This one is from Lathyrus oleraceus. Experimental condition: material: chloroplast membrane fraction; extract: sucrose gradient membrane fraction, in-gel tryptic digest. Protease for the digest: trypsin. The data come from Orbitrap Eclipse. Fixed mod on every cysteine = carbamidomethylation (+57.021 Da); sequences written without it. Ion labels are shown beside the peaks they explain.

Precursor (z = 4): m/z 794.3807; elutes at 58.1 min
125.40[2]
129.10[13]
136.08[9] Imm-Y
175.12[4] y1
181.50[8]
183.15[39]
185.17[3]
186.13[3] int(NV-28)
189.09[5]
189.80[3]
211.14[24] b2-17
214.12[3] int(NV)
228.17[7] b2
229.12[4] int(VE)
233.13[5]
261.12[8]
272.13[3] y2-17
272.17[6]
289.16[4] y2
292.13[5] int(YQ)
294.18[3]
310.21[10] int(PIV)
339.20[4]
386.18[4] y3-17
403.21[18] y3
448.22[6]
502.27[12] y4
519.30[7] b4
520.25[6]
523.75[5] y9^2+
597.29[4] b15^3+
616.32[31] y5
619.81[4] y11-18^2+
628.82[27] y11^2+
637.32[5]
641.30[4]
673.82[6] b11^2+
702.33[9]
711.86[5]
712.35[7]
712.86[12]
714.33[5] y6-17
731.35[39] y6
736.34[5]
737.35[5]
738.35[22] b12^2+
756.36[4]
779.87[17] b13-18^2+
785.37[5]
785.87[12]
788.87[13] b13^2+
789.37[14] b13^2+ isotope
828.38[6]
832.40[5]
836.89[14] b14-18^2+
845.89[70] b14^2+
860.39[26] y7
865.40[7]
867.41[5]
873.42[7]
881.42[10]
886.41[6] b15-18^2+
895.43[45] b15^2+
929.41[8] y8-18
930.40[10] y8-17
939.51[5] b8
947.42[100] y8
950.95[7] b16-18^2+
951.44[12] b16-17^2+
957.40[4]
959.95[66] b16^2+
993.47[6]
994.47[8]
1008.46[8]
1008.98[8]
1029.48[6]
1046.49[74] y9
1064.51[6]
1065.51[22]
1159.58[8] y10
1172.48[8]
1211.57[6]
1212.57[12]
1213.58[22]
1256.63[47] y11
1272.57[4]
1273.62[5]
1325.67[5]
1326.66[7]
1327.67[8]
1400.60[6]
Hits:
#1 VKYQPVSHYEDETNVEPIVSEDNVNNR [confident, 99%]
Modified residues: none; Chemical formula: C136H208N38O50; Mass error: +1.1 ppm; Intensity explained: 68%; Bonds covered: 19 of 26; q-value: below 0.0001; Protein match: Rho termination factor-like N-terminal domain-containing protein (KIW84_061499, A0A9D5A4I8); Precursor neutral mass: 3173.494 Da; Order not shown by the fragments: V1-K2, Y3-Q4, P5-H8, Y9-D11